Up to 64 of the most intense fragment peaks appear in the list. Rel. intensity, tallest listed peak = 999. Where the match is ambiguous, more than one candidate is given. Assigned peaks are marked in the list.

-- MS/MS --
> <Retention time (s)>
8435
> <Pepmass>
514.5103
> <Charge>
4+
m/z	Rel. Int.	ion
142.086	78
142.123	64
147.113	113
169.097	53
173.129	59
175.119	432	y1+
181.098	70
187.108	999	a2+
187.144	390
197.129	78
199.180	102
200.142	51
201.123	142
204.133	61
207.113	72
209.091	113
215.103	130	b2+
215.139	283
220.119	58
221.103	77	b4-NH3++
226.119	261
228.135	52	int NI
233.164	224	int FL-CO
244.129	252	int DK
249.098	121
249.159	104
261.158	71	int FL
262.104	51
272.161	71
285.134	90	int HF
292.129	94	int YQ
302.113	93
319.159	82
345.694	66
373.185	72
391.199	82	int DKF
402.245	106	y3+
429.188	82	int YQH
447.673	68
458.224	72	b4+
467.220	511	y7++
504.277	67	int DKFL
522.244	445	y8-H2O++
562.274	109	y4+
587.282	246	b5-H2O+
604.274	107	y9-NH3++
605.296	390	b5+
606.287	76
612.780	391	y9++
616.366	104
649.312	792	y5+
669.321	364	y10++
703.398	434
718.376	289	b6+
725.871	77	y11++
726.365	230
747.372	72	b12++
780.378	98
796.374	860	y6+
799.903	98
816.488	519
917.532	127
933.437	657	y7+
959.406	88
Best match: DVDKFLLYQHFSC[Carbamidomethyl]NIR
Certainty: very high, 99%
Chemical formula: C93H139N25O26S; Calculated monoisotopic mass: 2054.0044 Da; Matched intensity: 64%; Source protein: S1 RNA-binding domain-containing protein 1 (SRBD1, Q8N5C6); Organism: Homo sapiens; Precursor neutral mass: 2054.012 Da; Residues whose order the peaks leave open: D1-V2, D3-K4, Y8-Q9, N14-I15

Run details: Sample species: Homo sapiens. Proteolysis: trypsin. Ion dissociation was performed by HCD.